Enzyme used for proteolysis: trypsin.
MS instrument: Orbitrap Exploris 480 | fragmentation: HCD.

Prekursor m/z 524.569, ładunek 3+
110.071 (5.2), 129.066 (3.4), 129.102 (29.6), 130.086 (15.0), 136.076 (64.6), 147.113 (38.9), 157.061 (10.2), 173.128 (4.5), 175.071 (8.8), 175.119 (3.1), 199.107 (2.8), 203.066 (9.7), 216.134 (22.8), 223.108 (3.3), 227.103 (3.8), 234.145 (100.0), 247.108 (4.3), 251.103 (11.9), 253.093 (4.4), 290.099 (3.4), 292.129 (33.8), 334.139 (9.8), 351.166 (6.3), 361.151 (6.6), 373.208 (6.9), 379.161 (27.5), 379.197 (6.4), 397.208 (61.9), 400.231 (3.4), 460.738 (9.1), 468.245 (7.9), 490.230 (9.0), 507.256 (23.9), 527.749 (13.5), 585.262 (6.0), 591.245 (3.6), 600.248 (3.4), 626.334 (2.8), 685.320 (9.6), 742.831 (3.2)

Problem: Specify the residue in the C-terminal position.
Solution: It is lysine (K).

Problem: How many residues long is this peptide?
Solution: Its length is 14 residues.

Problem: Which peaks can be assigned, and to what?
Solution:
- y1, 147.113
- y3, 373.208
- y9^2+, 527.749
- y10^2+, 585.262
- y12^2+, 685.320
- y13^2+, 742.831
- b2, 203.066
- b3, 290.099
- b11^2+, 600.248
- y1-H2O, 129.102
- y1-NH3, 130.086
- b11-H2O^2+, 591.245
- a2, 175.071
- H immonium, 110.071

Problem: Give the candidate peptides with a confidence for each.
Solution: SDSIDHRDDASPEK
Match confidence: 99%

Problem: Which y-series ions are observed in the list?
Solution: y1, y3, y9, y10, y12 and y13.